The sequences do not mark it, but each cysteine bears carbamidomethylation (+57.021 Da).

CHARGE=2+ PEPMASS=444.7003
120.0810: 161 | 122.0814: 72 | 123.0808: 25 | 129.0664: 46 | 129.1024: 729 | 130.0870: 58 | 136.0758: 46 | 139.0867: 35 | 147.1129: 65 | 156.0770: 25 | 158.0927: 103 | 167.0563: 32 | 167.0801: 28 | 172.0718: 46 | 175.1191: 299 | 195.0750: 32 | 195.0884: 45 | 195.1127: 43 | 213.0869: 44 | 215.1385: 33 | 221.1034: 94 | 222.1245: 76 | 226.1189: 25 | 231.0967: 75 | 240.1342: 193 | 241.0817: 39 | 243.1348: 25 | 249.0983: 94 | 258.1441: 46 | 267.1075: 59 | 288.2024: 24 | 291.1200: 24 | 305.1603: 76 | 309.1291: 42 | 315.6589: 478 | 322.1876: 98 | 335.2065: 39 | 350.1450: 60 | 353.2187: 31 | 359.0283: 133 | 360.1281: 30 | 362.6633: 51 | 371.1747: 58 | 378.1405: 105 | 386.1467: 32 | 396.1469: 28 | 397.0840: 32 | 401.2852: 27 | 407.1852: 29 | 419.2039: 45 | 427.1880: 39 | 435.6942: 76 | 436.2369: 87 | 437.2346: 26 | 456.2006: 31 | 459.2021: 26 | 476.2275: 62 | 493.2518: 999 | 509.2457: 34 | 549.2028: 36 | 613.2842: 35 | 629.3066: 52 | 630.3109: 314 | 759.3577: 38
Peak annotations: 175.12: y1, 322.19: y2, 493.25: y4, 630.31: y5, 315.66: y5²⁺, 759.36: y6, 396.15: b3, 158.09: y1-NH3, 305.16: y2-NH3, 419.20: y3-NH3, 476.23: y4-NH3, 613.28: y5-NH3, 371.17: y6-H2O²⁺, 241.08: b2-H2O, 378.14: b3-H2O, 549.20: b5-H2O, 231.10: a2, 435.69: parent-H2O²⁺, 172.07: GN internal, 195.09: HG internal, 249.10: EH-H2O internal, 267.11: EH internal, 309.13: HGN internal, 456.20: HGNF internal, 120.08: imm F
Best hit: EEHGNFR
Probability correct: 99%
PTMs: none | Chemical formula: C37H53N13O13 | Precursor mass error: -2.8 ppm | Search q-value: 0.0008 | Observed mass: 887.386 Da

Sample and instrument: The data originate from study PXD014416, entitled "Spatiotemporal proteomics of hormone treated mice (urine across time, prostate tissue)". The analysed material came from Mus musculus. Sample conditions: material: urine; treatment: untreated (before hormone pellet); time: 0 weeks. Cleavage enzyme: trypsin. Spectra were acquired by HCD fragmentation; the instrument was Q Exactive.